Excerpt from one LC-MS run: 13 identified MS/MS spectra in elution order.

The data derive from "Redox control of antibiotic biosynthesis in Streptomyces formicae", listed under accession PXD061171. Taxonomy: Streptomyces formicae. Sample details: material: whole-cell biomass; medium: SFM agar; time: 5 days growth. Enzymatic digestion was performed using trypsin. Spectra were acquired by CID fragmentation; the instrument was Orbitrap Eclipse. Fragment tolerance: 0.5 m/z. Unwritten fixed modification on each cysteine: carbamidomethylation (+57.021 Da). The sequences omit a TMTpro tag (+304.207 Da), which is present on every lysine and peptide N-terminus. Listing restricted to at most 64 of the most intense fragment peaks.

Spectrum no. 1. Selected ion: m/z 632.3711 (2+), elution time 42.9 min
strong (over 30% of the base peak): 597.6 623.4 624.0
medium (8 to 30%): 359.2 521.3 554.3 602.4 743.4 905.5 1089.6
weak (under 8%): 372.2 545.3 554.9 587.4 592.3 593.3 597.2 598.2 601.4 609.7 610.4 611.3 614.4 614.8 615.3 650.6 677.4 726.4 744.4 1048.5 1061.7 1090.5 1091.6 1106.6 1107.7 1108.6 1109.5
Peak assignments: 359.2 [y3] | 587.4 [y5] | 743.4 [y6] | 372.2 [y6²⁺] | 521.3 [b2] | 677.4 [b3] | 905.5 [b5] | 1089.6 [b7] | 545.3 [b7²⁺] | 726.4 [y6-NH3] | 623.4 [p-H2O²⁺] | 744.4 [y6+i] | 1090.5 [b7+i]
Best candidate: TDRVEALR, firm
Chemical formula: C47[13C]7H95N15[15N]2O17

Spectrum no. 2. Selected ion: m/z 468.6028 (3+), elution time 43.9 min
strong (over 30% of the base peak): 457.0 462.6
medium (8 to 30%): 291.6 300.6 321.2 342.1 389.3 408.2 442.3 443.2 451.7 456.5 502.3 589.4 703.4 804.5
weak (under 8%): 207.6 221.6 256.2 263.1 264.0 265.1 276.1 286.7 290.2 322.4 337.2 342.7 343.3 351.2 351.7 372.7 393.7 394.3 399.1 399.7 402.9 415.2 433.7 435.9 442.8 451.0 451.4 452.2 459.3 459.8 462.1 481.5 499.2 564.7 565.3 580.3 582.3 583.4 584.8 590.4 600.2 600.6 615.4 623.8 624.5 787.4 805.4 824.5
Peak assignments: 276.1 [y2] | 389.3 [y3] | 502.3 [y4] | 589.4 [y5] | 703.4 [y6] | 804.5 [y7] | 402.9 [y7²⁺] | 442.3 [b1] | 300.6 [b3²⁺] | 408.2 [b5²⁺] | 451.7 [b6²⁺] | 615.4 [b9²⁺] | 582.3 [b3-H2O] | 462.6 [p-H2O³⁺] | 590.4 [y5+i] | 805.4 [y7+i]
Best candidate: HSATNSLLTR, firm
Chemical formula: C53[13C]7H103N17[15N]2O19

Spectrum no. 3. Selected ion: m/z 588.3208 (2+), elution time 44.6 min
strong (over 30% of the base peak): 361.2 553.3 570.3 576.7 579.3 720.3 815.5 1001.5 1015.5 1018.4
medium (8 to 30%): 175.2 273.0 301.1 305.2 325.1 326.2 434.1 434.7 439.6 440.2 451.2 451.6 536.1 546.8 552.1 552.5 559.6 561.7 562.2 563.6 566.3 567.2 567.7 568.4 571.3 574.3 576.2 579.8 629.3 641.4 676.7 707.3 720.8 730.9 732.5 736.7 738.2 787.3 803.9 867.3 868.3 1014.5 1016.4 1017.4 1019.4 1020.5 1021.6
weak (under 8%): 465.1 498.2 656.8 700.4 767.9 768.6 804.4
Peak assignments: 175.2 [y1] | 361.2 [y3] | 629.3 [b4] | 700.4 [b5] | 815.5 [b6] | 1001.5 [b8] | 498.2 [b3-H2O] | 579.3 [p-H2O²⁺]
Best candidate: GGPLADADR, good
Chemical formula: C43[13C]7H83N13[15N]2O17

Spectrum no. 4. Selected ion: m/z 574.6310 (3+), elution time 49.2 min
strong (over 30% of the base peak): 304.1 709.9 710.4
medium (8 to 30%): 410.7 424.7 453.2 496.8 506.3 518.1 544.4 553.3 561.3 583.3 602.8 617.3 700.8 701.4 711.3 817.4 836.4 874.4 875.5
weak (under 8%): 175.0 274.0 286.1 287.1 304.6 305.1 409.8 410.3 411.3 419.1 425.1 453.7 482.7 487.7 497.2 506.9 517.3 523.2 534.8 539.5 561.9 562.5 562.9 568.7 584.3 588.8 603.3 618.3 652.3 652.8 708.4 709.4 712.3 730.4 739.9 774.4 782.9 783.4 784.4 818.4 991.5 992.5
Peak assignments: 175.0 [y1] | 304.1 [y2] | 419.1 [y3] | 518.1 [y4] | 617.3 [y5] | 730.4 [y6] | 817.4 [y7] | 874.4 [y8] | 506.3 [y9²⁺] | 583.3 [b2] | 424.7 [b5²⁺] | 453.2 [b6²⁺] | 992.5 [b7] | 496.8 [b7²⁺] | 553.3 [b8²⁺] | 602.8 [b9²⁺] | 652.3 [b10²⁺] | 709.9 [b11²⁺] | 774.4 [b12²⁺] | 286.1 [y2-H2O] | 561.3 [y11-H2O²⁺] | 544.4 [b8-H2O²⁺] | 700.8 [b11-H2O²⁺] | 584.3 [b2+i] | 618.3 [y5+i] | 818.4 [y7+i] | 875.5 [y8+i]
Best candidate: YDAGHGSLVVDER, firm
Chemical formula: C68[13C]7H117N19[15N]2O25

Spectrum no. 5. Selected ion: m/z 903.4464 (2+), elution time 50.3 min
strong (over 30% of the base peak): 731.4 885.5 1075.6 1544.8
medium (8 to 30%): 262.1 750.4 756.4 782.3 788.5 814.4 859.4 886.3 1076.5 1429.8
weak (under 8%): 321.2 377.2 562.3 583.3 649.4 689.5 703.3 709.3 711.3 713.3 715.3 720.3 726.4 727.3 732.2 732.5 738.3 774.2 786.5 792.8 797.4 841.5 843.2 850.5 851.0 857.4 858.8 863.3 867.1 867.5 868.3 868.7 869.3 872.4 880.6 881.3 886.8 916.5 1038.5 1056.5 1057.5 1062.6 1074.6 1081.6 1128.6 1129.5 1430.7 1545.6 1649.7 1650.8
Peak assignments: 262.1 [y2] | 377.2 [y3] | 731.4 [y7] | 1056.5 [y10] | 649.4 [b3] | 750.4 [b4] | 1075.6 [b7] | 1429.8 [b11] | 1544.8 [b12] | 713.3 [y7-H2O] | 1038.5 [y10-H2O] | 732.2 [y7+i] | 1076.5 [b7+i] | 1430.7 [b11+i]
Best candidate: SEQTPLDPAADDSR, good
Chemical formula: C68[13C]7H121N19[15N]2O30

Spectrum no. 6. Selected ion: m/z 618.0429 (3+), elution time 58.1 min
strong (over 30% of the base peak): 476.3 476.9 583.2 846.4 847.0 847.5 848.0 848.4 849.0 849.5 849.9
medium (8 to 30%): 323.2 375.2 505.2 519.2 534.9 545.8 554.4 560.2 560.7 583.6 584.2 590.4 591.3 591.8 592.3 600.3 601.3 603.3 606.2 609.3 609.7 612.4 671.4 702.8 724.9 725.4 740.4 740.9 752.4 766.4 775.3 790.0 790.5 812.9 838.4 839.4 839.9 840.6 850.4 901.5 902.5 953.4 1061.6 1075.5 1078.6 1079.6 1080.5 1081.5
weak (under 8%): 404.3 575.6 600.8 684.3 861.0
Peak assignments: 671.4 [y7] | 901.5 [y9] | 724.9 [y11²⁺] | 404.3 [b1] | 476.3 [b3²⁺] | 684.3 [b8²⁺] | 740.4 [b9²⁺] | 790.0 [b10²⁺]
Best candidate: VKDTEGAGLVVR, good
Chemical formula: C69[13C]14H144N18[15N]4O24

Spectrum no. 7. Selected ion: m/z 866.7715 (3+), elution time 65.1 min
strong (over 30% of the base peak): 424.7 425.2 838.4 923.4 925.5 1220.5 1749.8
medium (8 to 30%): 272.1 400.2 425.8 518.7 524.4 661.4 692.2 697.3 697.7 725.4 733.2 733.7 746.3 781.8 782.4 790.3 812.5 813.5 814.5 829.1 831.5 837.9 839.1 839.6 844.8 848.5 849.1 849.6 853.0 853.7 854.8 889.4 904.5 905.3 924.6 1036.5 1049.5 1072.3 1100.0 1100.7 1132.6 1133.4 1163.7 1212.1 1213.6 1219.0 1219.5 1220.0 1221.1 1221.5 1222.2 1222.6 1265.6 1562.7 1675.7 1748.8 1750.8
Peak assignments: 400.2 [y4] | 697.3 [y7] | 923.4 [y9] | 1036.5 [y10] | 518.7 [y10²⁺] | 725.4 [y14²⁺] | 837.9 [y16²⁺] | 925.5 [b6] | 1265.6 [b9] | 1562.7 [b12] | 782.4 [b12²⁺] | 1675.7 [b13] | 1049.5 [b17²⁺] | 1100.0 [b18²⁺] | 1132.6 [b8-H2O] | 838.4 [b5 or b13²⁺] | 924.6 [y9+i] | 1133.4 [b8-H2O+i]
Best candidate: GDPTYSPQDPAELPEPVTPAGR, good
Chemical formula: C108[13C]7H177N27[15N]2O39

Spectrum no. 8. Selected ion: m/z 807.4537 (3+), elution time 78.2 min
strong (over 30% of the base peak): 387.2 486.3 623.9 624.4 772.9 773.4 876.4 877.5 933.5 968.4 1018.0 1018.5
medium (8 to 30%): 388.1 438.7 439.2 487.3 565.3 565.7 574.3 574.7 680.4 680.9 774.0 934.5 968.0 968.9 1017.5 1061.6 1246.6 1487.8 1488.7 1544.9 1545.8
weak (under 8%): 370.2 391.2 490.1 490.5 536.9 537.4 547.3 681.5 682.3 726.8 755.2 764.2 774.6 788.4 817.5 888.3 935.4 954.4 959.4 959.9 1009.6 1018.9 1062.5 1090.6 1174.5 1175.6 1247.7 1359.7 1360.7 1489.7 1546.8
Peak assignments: 387.2 [y3] | 486.3 [y4] | 876.4 [y8] | 438.7 [y8²⁺] | 933.5 [y9] | 1061.6 [y10] | 817.5 [b5] | 1090.6 [b8] | 1246.6 [b10] | 623.9 [b10²⁺] | 1359.7 [b11] | 680.4 [b11²⁺] | 1487.8 [b12] | 1544.9 [b13] | 773.4 [b13²⁺] | 968.4 [b17²⁺] | 1018.0 [b18²⁺] | 370.2 [y3-NH3] | 574.3 [b3 or b9²⁺] | 388.1 [y3+i] | 487.3 [y4+i] | 877.5 [y8+i] | 934.5 [y9+i] | 1062.5 [y10+i] | 1247.7 [b10+i] | 1360.7 [b11+i] | 1545.8 [b13+i]
Best candidate: GLVENATTGVLQGPPPVVPDR, firm
Chemical formula: C101[13C]7H179N27[15N]2O33

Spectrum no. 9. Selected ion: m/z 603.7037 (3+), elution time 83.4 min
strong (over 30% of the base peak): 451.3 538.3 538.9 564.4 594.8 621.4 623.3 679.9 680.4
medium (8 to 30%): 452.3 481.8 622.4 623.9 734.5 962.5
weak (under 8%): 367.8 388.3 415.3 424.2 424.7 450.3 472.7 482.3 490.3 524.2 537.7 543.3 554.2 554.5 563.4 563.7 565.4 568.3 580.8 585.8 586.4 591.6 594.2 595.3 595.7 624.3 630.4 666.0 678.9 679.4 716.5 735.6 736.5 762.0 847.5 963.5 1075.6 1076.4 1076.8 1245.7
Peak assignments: 451.3 [y1] | 564.4 [y2] | 621.4 [y3] | 734.5 [y4] | 367.8 [y4²⁺] | 1075.6 [b7] | 538.3 [b7²⁺] | 594.8 [b8²⁺] | 1245.7 [b9] | 623.3 [b9²⁺] | 679.9 [b10²⁺] | 585.8 [b8-H2O²⁺] | 481.8 [b6²⁺ or y6²⁺] | 962.5 [b6 or y6] | 452.3 [y1+i] | 565.4 [y2+i] | 622.4 [y3+i] | 735.6 [y4+i] | 1076.4 [b7+i]
Best candidate: VNETVDIIGIK, firm
Chemical formula: C69[13C]14H143N15[15N]4O24

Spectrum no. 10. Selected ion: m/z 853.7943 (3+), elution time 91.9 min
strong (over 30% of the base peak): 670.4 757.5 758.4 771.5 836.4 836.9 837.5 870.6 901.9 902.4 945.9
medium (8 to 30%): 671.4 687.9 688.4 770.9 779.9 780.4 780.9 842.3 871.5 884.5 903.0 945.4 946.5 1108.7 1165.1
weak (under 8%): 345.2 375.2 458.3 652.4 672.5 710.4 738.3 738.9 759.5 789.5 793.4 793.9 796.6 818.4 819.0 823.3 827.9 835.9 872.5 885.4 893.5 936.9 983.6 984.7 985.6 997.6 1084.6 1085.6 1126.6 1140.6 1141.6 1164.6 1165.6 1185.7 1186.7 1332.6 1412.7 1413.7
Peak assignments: 345.2 [y3] | 458.3 [y4] | 670.4 [y6] | 757.5 [y7] | 870.6 [y8] | 983.6 [y9] | 1084.6 [y10] | 1185.7 [y11] | 710.4 [y13²⁺] | 796.6 [b5] | 1140.6 [b9] | 687.9 [b11²⁺] | 738.3 [b12²⁺] | 902.4 [b15²⁺] | 945.9 [b16²⁺] | 1165.1 [b20²⁺] | 779.9 [b13-H2O²⁺] | 836.4 [b14-H2O²⁺] | 671.4 [y6+i] | 758.4 [y7+i] | 984.7 [y9+i] | 1085.6 [y10+i] | 1141.6 [b9+i] | 1186.7 [y11+i]
Best candidate: IYGGTSAGEYATTILSPDIIGR, good
Chemical formula: C108[13C]7H184N26[15N]2O37

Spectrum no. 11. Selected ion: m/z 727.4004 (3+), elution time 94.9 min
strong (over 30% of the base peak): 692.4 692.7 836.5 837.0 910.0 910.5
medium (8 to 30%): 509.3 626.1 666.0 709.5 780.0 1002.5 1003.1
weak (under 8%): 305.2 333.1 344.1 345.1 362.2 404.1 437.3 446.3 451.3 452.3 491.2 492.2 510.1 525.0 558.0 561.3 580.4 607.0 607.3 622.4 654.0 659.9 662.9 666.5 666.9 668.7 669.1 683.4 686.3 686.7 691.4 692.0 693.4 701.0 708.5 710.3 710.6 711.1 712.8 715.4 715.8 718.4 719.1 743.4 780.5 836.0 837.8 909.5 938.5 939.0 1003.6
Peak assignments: 305.2 [y3] | 362.2 [y4] | 509.3 [y5] | 622.4 [y6] | 666.0 [b10²⁺] | 780.0 [b12²⁺] | 836.5 [b13²⁺] | 910.0 [b14²⁺] | 344.1 [y4-H2O] | 491.2 [y5-H2O] | 1002.5 [b7 or b16²⁺] | 510.1 [y5+i]
Best candidate: AIVTLAEGDRIDIFGQAS, good
Chemical formula: C90[13C]7H159N23[15N]2O31

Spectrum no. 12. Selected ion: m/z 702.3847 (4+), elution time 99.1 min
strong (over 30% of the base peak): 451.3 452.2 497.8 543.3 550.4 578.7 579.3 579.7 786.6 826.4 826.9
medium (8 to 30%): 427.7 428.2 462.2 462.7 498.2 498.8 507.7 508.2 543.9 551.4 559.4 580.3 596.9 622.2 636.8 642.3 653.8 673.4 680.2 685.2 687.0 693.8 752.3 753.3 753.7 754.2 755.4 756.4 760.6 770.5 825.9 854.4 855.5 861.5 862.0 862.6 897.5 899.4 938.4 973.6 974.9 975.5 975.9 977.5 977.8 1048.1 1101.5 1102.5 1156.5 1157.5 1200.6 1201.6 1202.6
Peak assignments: 451.3 [y1] | 550.4 [y2] | 770.5 [y4] | 899.4 [y5] | 826.4 [y12²⁺] | 861.5 [y13²⁺] | 755.4 [b4] | 854.4 [b5] | 543.3 [b7²⁺] | 1156.5 [b8] | 452.2 [y1+i] | 756.4 [b4+i]
Best candidate: SYAEVCAAPVTVELIEGYVK, good
Chemical formula: C115[13C]14H206N24[15N]4O38S

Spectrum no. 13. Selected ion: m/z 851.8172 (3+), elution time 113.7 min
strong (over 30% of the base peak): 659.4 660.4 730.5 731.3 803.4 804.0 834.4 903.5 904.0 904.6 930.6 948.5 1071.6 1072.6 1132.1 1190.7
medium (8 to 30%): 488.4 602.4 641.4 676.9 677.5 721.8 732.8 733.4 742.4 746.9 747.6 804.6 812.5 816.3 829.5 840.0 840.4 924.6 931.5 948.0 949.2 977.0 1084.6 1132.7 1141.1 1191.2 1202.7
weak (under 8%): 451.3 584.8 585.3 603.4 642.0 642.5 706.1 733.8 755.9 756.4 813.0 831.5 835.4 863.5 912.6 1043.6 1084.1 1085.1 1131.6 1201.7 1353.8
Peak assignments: 488.4 [y4] | 602.4 [y5] | 659.4 [y6] | 730.5 [y7] | 829.5 [y8] | 930.6 [y9] | 1043.6 [y10] | 1201.7 [y12] | 924.6 [b5] | 1071.6 [b6] | 755.9 [b11²⁺] | 948.5 [b15²⁺] | 977.0 [b16²⁺] | 1084.1 [b18²⁺] | 1141.1 [b19²⁺] | 1190.7 [b20²⁺] | 585.3 [y5-NH3] | 746.9 [b11-H2O²⁺] | 803.4 [b12-H2O²⁺] | 903.5 [b14-H2O²⁺] | 1131.6 [b19-H2O²⁺] | 641.4 [y6-H2O or b8²⁺] | 812.5 [b12²⁺ or y8-NH3] | 603.4 [y5+i] | 660.4 [y6+i] | 931.5 [y9+i] | 1072.6 [b6+i]
Best candidate: FLDPFFPLAGTITVAGNTLVR, firm
Chemical formula: C115[13C]7H190N26[15N]2O31